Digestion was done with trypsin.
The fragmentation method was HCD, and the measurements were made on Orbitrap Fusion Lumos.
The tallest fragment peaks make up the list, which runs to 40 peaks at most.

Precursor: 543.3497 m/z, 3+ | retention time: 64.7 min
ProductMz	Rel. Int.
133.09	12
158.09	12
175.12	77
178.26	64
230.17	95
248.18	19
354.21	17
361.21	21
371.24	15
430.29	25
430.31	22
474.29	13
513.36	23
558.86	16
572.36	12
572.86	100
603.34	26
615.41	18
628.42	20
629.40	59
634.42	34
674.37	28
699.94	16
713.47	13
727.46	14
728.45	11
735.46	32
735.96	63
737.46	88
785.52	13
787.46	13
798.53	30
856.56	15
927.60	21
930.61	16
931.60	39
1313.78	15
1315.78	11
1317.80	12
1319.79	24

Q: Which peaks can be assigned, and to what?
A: 175.12 = y1; 371.24 = y3; 513.36 = y7++; 634.42 = y9++; 361.21 = b1; 474.29 = b2; 603.34 = b3; 674.37 = b4; 787.46 = b5; 572.86 = b6++; 629.40 = b7++; 727.46 = b9++; 158.09 = y1-NH3; 354.21 = y3-NH3; 230.17 = whole tag

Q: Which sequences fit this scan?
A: (+229.16)-MLEALK(+229.16)LPVR (0.99)

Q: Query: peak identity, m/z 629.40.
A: Peak m/z 629.40 -> b7++: the first 7 residues (MLEALKL), charge 2+.

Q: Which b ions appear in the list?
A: b1, b2, b3, b4, b5, b6, b7 and b9.